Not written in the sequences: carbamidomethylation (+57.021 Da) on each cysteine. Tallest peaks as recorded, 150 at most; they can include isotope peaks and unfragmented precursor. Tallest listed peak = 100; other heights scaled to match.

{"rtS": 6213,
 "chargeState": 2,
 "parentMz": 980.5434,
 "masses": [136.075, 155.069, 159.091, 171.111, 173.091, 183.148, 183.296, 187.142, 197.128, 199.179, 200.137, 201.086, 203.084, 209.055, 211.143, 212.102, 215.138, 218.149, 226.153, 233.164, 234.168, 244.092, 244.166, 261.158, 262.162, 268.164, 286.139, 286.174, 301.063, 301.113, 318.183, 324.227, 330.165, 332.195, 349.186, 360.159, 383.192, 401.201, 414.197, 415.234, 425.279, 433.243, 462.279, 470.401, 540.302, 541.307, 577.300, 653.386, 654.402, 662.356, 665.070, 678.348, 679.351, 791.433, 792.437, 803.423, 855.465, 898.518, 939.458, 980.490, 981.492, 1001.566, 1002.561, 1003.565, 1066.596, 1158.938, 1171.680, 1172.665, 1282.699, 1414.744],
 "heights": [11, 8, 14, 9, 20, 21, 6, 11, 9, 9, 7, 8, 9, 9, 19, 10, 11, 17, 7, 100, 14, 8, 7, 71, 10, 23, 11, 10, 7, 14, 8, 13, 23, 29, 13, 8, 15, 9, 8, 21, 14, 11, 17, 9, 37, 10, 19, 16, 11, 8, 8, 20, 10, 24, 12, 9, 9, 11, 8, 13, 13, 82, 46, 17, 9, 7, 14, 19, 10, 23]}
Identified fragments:
| m/z | ion |
|---|---|
| 218.149 | y2+ |
| 349.186 | y3+ |
| 462.279 | y4+ |
| 577.300 | y5+ |
| 678.348 | y6+ |
| 791.433 | y7+ |
| 1001.566 | y9+ |
| 1171.680 | y11+ |
| 1414.744 | y13+ |
| 261.158 | b2+ |
| 332.195 | b3+ |
| 433.243 | b4+ |
| 200.137 | y2-H2O+ |
| 1282.699 | y12-NH3+ |
| 415.234 | b4-H2O+ |
| 233.164 | a2+ |
| 171.111 | internal GL |
| 173.091 | internal AT |
| 183.148 | internal LP-CO |
| 187.142 | internal TL-CO |
| 197.128 | internal TL-H2O |
| 203.084 | internal MA |
| 211.143 | internal LP |
| 215.138 | internal TL |
| 244.092 | internal DQ |
| 268.164 | internal GLP |
| 286.174 | internal IAT |
| 301.113 | internal DQG |
| 324.227 | internal LPI |
| 330.165 | internal TLD |
| 360.159 | internal DLM |
| 401.201 | internal ATLD |
| 414.197 | internal LDQG |
| 540.302 | internal PILTD |
| 653.386 | internal PILTDL |
| 234.168 | a2+ 13C |
| 262.162 | b2+ 13C |
| 541.307 | internal PILTD 13C |
| 679.351 | y6+ 13C |
| 792.437 | y7+ 13C |
| 1002.561 | y9+ 13C |
| 1003.565 | y9+ 13C2 |
Shortlist:
#1 FIATLDQGLPILTDLMAK	confident, 99%
Formula: C90H150N20O26S
Theoretical neutral mass: 1959.0751 Da
Bond coverage: 12 of 17
From protein: Alanine--tRNA ligase (alaS, A0A0K2GD80)
Residues: 359-376
Residues the ladder does not order: F1-I2, D6-Q7, G8-L9, P10-I11, A17-K18

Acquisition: Species sampled: Nitrospira moscoviensis. The sample: run type: fraction series; strain: M-1; genome: NZ_CP011801.1; material: cells; medium: NOB mineral salts medium with nitrite; setting: membrane bioreactor, steady state; extract: soluble protein fraction, high pH reversed-phase fractionated; fraction: high pH fraction 7. The proteins were cleaved with trypsin. Acquisition was done on Q Exactive.